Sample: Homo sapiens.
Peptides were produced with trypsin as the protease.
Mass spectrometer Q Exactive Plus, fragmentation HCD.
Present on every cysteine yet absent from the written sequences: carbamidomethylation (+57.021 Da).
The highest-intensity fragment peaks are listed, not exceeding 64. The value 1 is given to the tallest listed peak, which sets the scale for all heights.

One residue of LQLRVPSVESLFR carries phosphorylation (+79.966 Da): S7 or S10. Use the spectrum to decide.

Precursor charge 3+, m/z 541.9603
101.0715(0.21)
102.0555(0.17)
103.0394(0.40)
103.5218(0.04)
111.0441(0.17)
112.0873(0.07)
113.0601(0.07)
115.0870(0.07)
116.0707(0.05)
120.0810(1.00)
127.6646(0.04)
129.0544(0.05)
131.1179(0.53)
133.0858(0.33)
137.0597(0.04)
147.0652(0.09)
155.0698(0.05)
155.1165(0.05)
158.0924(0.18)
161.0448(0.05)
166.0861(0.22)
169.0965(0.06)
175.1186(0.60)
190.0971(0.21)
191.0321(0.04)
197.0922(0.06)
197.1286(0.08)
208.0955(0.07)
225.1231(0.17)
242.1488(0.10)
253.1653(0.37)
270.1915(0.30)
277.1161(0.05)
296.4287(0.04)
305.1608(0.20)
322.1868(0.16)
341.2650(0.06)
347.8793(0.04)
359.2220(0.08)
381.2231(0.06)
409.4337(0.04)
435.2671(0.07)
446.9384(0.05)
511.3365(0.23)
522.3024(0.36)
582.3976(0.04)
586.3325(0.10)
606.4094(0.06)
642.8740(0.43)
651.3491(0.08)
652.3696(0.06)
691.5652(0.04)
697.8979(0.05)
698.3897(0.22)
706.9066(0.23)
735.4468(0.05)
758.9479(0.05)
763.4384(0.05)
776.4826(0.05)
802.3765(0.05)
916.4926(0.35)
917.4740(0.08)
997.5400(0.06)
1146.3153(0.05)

Localization to S7 is in line with y4 at 522.3024 and y5 at 651.3491; localization to S10 is not. LQLRVPS(ph)VESLFR, with S7 as the site.

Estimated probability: 0.99
Ions assigned: 175.12 y1, 322.19 y2, 435.27 y3, 522.30 y4, 651.35 y5, 242.15 b2, 511.34 b4, 158.09 y1-NH3, 305.16 y2-NH3, 916.49 y8-H3PO4, 586.33 y10-H3PO4 2+, 642.87 y11-H3PO4 2+, 706.91 y12-H3PO4 2+, 225.12 b2-NH3, 776.48 b7-H3PO4, 197.13 internal VP, 270.19 internal LR, 101.07 Imm-Q, 102.06 Imm-E, 112.09 Imm-R-NH3, 120.08 Imm-F